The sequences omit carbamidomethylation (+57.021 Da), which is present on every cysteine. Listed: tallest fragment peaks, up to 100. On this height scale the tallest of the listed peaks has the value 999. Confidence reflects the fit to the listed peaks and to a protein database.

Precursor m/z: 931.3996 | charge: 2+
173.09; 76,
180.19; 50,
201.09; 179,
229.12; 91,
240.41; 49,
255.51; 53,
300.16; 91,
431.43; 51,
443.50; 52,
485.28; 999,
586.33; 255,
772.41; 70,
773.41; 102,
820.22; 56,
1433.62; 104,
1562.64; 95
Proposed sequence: EAVEEDDDADWTPVNR at M+1 (0.90)
Mods: none | Formula: C77H113N21O33 | Bonds covered: 5 of 15 | Measured neutral mass: 1860.785 Da (M+1 peak)
Labelled peaks: 173.09 [a(2)]; 201.09 [b(2)]; 229.12 [int VE]; 300.16 [b(3)]; 485.28 [y(4)]; 586.33 [y(5)]; 772.41 [y(6)]; 773.41 [y(6) iso1]

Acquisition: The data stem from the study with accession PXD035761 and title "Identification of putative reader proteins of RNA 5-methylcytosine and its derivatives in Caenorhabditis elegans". The material is from Caenorhabditis elegans. Experimental condition: material: whole worm lysate, RNA bait pulldown; time: gravid adult; medium: NGM plates with E. coli HB101. Digested with trypsin. Acquisition was done on Q Exactive. Fragment m/z values are singly charged equivalents where a charge could be assigned, and as recorded otherwise.